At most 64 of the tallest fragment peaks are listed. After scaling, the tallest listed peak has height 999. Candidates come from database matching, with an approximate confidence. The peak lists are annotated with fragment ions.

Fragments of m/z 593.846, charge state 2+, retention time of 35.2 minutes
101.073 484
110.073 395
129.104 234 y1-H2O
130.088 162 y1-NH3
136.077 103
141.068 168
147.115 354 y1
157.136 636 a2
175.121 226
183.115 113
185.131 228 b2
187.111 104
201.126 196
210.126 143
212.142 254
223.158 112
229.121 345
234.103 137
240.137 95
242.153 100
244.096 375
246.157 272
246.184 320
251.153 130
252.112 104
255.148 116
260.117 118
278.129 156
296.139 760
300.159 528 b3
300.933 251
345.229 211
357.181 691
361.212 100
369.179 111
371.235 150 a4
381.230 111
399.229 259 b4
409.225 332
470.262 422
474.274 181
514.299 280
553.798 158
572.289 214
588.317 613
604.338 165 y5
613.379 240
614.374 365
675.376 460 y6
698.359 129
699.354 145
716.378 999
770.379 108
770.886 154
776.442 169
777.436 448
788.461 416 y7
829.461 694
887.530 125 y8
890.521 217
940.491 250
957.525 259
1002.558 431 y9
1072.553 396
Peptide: AIDVIAAEKEK
Certainty: 0.99
Mods: none
Matched intensity: 23%
Backbone bonds with an ion: 6 of 10
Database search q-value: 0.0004
Protein: Ribosome-recycling factor (frr, A0A9Q3XV04)
Residues: 166-176
Species: Leuconostoc gasicomitatum
Measured neutral mass: 1185.677 Da
Stretches of unproven order: A1-I2, A7-E10
Probably co-isolated: IDQLQNEVAR, 2+, precursor 593.32. Ions: 175.121 [y1] | 229.121 [b2] | 246.157 [y2] | 345.229 [y3] | 357.181 [b3] | 474.274 [y4] | 588.317 [y5] | 716.378 [y6] | 829.461 [y7] | 940.491 [b8] | 957.525 [y8] | 1072.553 [y9]

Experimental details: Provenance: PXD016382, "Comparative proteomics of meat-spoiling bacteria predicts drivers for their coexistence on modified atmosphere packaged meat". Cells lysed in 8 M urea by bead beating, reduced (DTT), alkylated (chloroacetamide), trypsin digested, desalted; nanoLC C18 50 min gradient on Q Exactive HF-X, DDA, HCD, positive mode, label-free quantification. Sample conditions: material: bacterial cells; medium: meat simulation medium; time: exponential growth phase. Proteolysis was carried out with trypsin. Note that the data were acquired on Q Exactive HF-X with HCD fragmentation.